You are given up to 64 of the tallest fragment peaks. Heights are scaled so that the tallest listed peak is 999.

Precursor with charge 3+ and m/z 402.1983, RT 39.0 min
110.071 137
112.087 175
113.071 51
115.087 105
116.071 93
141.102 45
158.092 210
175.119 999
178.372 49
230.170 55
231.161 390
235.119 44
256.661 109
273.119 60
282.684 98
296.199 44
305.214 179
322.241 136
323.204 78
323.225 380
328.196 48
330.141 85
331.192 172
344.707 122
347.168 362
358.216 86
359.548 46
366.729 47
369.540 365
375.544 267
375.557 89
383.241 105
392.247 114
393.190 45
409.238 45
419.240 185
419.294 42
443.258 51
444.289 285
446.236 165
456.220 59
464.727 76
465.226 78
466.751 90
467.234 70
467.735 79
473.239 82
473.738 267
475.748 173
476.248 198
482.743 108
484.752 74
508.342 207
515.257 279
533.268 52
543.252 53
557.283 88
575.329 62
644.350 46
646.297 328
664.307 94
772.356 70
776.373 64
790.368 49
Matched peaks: 112.09 (imm(R-NH3)) | 158.09 (y1-NH3) | 175.12 (y1) | 231.16 (b1 2+) | 273.12 (y2-NH3) | 305.21 (intact tag) | 330.14 (y3-NH3) | 331.19 (b3-H3PO4 2+) | 347.17 (y3) | 369.54 (parent-H3PO4 3+) | 409.24 (b5-H3PO4 2+) | 446.24 (y4) | 466.75 (b6-H3PO4 2+) | 515.26 (y5-H3PO4) | 575.33 (b2-NH3) | 646.30 (y6-H3PO4)
Best candidate: (tmtpro)-RMS(ph)VGDR
Estimated confidence: firm, 99%
Competing matches: -
Formula: C39[13C]7H83N14[15N]2O17PS
Backbone bonds with an ion: 4 of 6
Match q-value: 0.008
From protein: Tensin-1 (Tns1, E9Q0S6)
Species: Mus musculus
Observed mass: 1203.573 Da
Residues whose order the peaks leave open: M2-S3, G5-D6

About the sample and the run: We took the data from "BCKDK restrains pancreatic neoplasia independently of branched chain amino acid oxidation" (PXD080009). The analysed material came from Mus musculus. Protease for the digest: trypsin. The measurements used Orbitrap Fusion Lumos as the mass spectrometer and HCD for fragmentation.